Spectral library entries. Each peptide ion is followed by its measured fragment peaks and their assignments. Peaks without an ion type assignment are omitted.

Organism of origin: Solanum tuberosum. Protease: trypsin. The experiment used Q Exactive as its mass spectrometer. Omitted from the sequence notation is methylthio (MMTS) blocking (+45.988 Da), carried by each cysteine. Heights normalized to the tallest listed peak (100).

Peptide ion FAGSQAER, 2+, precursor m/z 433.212
102.056 3 immonium E
120.082 100 immonium F
158.092 4 y1-NH3
175.120 23 y1
191.119 28 a2
201.102 3 b2-H2O
219.114 10 b2
304.161 2 y2
375.199 5 y3
486.228 2 y4-NH3
503.258 5 y4
590.291 5 y5
629.296 3 y6-H2O
647.310 43 y6
700.337 2 y7-H2O
718.346 23 y7
Chance of being right: 0.99

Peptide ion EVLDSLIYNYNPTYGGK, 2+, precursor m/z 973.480
129.101 45 y1-H2O
136.077 53 immonium Y
201.124 69 a2
244.127 10 y3-NH3
278.115 28 YGG internal
316.152 31 LDS internal
324.191 17 b3-H2O
342.201 12 b3
424.220 27 y4
429.232 15 a4
439.219 13 b4-H2O
457.227 10 b4
508.241 13 y5-NH3
526.251 26 b5-H2O
544.264 15 b5
604.308 11 y6-H2O
622.320 100 y6
639.340 11 b6-H2O
657.348 13 b6
736.366 24 y7
899.429 17 y8
1013.468 21 y9
1176.532 43 y10
1289.618 18 y11
Chance of being right: 0.99

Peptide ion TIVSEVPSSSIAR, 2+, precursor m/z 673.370
157.110 6 y1-H2O
175.118 13 y1
187.142 97 a2
197.127 3 b2-H2O
215.140 62 b2
229.118 3 EV internal
296.194 3 b3-H2O
298.140 15 VSE-H2O internal
314.206 11 b3
316.151 14 VSE internal
359.193 6 y7++
383.227 4 b4-H2O
413.203 5 SEVP internal
415.217 3 VSEV internal
512.273 9 b5-H2O
530.284 3 b5
620.338 3 y6
699.378 3 y7-H2O
700.365 5 y7-NH3
717.389 100 y7
816.457 25 y8
945.500 11 y9
1032.532 36 y10
1131.601 27 y11
Chance of being right: 0.99

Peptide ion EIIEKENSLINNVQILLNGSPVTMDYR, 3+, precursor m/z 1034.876
101.072 11 immonium Q
136.076 8 immonium Y
175.120 16 y1
197.127 24 PV internal
215.140 36 a2
225.125 6 b2-H2O
227.174 13 II internal
243.134 40 b2
298.175 8 b5-H2O++
328.162 22 NNV internal
338.181 100 y2
341.216 10 LIN internal
453.211 14 y3
456.219 10 NNVQ internal
485.261 7 b4
584.252 6 y4
690.855 9 b12-NH3++
699.365 17 b12++
739.893 10 y13++
742.397 7 b6
748.900 19 b13++
804.419 7 b14-NH3++
812.930 5 b14++
856.442 7 b7
869.473 7 b15++
881.418 58 y7
943.473 6 b8
968.447 15 y8
1025.472 42 y9
1038.544 7 b9-H2O
1056.556 9 b9
1122.491 9 y10-NH3
1139.514 46 y10
1169.640 11 b10
1252.599 30 y11
1365.683 18 y12
1478.767 7 y13
Chance of being right: 0.99

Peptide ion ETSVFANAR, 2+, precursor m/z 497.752
102.056 9 a1
120.082 17 immonium F
159.114 23 SV-CO internal
175.120 18 y1
186.089 3 AN internal
187.108 7 SV internal
203.104 12 a2
213.089 12 b2-H2O
229.133 4 y2-NH3
231.099 5 b2
246.154 6 y2
300.120 12 b3-H2O
333.157 4 FAN internal
343.172 6 y3-NH3
360.200 12 y3
399.188 4 b4-H2O
404.193 2 FANA internal
414.209 3 y4-NH3
431.237 40 y4
561.279 6 y5-NH3
578.305 100 y5
677.372 15 y6
746.387 2 y7-H2O
764.404 35 y7
865.452 2 y8
Chance of being right: 0.99

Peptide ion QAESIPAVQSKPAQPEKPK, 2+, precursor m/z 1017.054
129.103 27 y1-H2O
200.102 25 b2
244.165 28 y2
268.165 12 PAV internal
396.224 13 PAVQ internal
398.167 46 b4-H2O
416.179 27 b4
483.255 24 QPEK internal
501.266 15 a5
511.251 34 b5-H2O
529.262 11 b5
598.357 34 y5
611.353 20 PAVQSK internal
651.346 10 PAQPEK internal
752.928 47 y14++
894.505 48 y8
1008.546 42 prec-NH3++
1022.598 8 y9
1109.632 13 y10
1220.669 8 y11-NH3
1237.693 13 y11
1504.849 100 y14
Chance of being right: 0.99